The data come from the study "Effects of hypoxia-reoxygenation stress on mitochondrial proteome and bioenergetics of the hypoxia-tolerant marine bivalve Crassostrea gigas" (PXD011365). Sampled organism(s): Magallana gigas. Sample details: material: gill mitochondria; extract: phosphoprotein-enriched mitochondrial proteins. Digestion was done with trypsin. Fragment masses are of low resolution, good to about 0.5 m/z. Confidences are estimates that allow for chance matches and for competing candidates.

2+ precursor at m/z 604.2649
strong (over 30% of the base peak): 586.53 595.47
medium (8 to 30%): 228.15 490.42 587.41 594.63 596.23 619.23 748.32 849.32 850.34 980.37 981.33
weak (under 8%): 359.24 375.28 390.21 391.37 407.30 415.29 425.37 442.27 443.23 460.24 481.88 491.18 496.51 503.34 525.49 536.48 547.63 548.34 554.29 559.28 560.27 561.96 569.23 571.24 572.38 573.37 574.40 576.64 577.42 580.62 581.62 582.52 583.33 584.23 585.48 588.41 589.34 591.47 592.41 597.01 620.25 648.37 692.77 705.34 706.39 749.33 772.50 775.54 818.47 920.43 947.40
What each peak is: 375.28 y3, 619.23 y5, 748.32 y6, 849.32 y7, 980.37 y8, 228.15 b2, 359.24 b3, 460.24 b4, 589.34 b5, 442.27 b4-H2O, 443.23 b4-NH3, 571.24 b5-H2O, 490.42 y4 or y8++, 595.47 p-H2O++, 620.25 y5 13C, 749.33 y6 13C, 850.34 y7 13C, 981.33 y8 13C
Proposed sequence: LNMTEEDAER, probability 99%
Formula: C47H78N14O21S
Intensity explained: 54%
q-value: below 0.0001
Measured neutral mass: 1206.515 Da